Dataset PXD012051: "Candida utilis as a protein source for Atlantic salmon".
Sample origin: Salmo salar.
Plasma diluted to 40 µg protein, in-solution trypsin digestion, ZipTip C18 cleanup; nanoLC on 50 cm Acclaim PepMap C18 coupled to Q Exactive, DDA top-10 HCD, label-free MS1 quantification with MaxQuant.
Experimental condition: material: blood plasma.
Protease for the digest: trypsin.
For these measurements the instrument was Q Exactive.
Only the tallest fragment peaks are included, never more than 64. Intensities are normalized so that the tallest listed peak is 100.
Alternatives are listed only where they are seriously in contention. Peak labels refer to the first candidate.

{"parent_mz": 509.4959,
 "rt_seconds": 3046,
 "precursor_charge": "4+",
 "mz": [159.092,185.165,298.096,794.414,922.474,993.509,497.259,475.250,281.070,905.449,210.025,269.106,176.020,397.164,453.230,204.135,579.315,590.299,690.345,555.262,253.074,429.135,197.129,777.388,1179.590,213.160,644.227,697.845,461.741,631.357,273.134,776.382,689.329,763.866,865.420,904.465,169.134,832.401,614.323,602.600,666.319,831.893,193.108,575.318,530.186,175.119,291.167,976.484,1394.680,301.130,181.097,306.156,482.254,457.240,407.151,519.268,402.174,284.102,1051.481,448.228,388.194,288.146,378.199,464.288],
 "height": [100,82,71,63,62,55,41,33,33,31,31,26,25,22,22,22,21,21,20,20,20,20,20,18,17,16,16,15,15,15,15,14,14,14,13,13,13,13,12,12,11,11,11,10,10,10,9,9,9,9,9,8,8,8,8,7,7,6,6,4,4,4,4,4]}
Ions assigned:
- 204.14: y2+
- 291.17: y3+
- 378.20: y4+
- 475.25: y5+
- 631.36: y6+
- 794.41: y7+
- 922.47: y8+
- 461.74: y8++
- 993.51: y9+
- 497.26: y9++
- 1179.59: y10+
- 590.30: y10++
- 1394.68: y12+
- 697.85: y12++
- 831.89: y14++
- 213.16: b2+
- 457.24: y5-H2O+
- 614.32: y6-NH3+
- 777.39: y7-NH3+
- 904.47: y8-H2O+
- 905.45: y8-NH3+
- 453.23: y8-NH3++
- 976.48: y9-NH3+
- 689.33: y12-NH3++
- 185.17: a2+
- 269.11: internal-HM
- 273.13: internal-NW-CO
- 298.10: internal-C[Carbamidomethyl]H
- 301.13: internal-NW
- 397.16: internal-VC[Carbamidomethyl]H
- 402.17: internal-TNW
- 429.14: internal-C[Carbamidomethyl]HM
- 448.23: internal-QYR
- 519.27: internal-AQYR
- 530.19: internal-C[Carbamidomethyl]HMT
- 159.09: W immonium
- 832.40: y14++ 13C
Hits:
1. LVC[Carbamidomethyl]HMTNWAQYRPSSGK	near certain
Elemental formula: C88H135N27O25S2 | Intensity explained: 71% | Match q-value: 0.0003 | Organism: Salmo salar | Precursor neutral mass: 2033.954 Da